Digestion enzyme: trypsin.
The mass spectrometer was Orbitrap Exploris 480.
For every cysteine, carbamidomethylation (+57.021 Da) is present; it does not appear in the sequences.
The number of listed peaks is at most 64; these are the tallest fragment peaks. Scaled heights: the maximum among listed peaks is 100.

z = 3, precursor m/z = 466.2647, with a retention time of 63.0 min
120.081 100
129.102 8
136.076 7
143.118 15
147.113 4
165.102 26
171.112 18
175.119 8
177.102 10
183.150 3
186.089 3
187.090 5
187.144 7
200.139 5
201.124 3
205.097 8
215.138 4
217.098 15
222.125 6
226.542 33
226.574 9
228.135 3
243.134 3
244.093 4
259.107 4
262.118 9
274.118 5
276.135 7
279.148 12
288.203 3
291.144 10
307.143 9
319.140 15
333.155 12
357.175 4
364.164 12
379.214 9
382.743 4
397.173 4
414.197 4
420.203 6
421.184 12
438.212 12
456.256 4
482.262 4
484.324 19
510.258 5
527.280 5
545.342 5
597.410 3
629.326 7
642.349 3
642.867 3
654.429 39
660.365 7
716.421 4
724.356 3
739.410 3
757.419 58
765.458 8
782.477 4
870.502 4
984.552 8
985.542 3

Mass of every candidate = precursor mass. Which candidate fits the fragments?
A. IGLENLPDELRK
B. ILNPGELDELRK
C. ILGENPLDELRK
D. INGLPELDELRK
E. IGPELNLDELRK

Best fit: A

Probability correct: 99%
Fragment annotation:
147.113  y1
545.342  y4
660.365  y5
757.419  y6
379.214  y6^2+
870.502  y7
984.552  y8
642.349  y11^2+
171.112  b2
527.280  b5
129.102  y1-H2O
200.139  y3-NH3^2+
739.410  y6-H2O
510.258  b5-NH3
143.118  a2
357.175  LEN internal
414.197  GLEN internal
Apparently also in the isolation window: FQGLPIVR [z=2] - y1 175.119, b2 276.135, b3 333.155, y4 484.324, y5 597.410, y6 654.429